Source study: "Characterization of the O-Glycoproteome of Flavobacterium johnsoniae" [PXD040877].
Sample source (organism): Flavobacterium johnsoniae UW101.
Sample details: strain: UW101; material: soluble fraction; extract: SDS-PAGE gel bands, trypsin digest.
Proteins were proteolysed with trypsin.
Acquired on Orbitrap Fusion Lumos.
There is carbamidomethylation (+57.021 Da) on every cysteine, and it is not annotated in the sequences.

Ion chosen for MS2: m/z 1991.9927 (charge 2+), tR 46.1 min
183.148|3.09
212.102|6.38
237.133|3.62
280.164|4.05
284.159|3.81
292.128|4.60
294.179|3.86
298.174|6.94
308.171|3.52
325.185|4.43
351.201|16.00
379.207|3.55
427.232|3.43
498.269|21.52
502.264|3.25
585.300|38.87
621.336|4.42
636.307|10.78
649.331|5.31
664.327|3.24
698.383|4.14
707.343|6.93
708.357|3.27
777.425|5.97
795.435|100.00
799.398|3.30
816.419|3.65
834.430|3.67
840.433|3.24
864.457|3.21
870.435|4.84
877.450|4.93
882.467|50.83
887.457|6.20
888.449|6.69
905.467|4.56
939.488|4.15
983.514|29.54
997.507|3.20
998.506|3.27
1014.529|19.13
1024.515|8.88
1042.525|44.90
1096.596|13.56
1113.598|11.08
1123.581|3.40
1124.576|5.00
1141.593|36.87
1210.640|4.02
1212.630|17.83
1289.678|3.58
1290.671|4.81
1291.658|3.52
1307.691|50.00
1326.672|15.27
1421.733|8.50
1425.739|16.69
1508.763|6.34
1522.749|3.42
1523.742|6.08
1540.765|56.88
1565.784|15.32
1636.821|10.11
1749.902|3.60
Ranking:
1. TTVTNFGLAHVANVDPFYNTALAGSNPNLTSPLSFGFK (almost certain)
Modified residues: none
Precursor error: -4.8 ppm
Explained intensity: 92%
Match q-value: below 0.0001
Source protein: Uncharacterized protein (Fjoh_3442, A5FEB7)
Position in protein: 172-209
Measured neutral mass: 3981.971 Da
Peak annotations: [(294.18, "y2"), (351.20, "y3"), (498.27, "y4"), (585.30, "y5"), (698.38, "y6"), (795.44, "y7"), (882.47, "y8"), (983.51, "y9"), (1096.60, "y10"), (1210.64, "y11"), (1307.69, "y12"), (1421.73, "y13"), (1508.76, "y14"), (1565.78, "y15"), (1636.82, "y16"), (1749.90, "y17"), (664.33, "b6"), (834.43, "b8"), (905.47, "b9"), (1042.53, "b10"), (1141.59, "b11"), (1212.63, "b12"), (1326.67, "b13"), (1425.74, "b14"), (1540.77, "b15"), (777.43, "y7-18"), (864.46, "y8-18"), (1289.68, "y12-18"), (1290.67, "y12-17"), (284.16, "b3-18"), (816.42, "b8-18"), (887.46, "b9-18"), (888.45, "b9-17"), (1024.52, "b10-18"), (1123.58, "b11-18"), (1124.58, "b11-17"), (1522.75, "b15-18"), (1523.74, "b15-17"), (1014.53, "a10"), (1113.60, "a11"), (212.10, "internal NP"), (237.13, "internal HV"), (280.16, "internal SPL-18"), (292.13, "internal SFG"), (298.17, "internal SPL"), (308.17, "internal AHV"), (325.19, "internal PNL"), (379.21, "internal GLAH"), (502.26, "internal PLSFG"), (649.33, "internal PLSFGF")]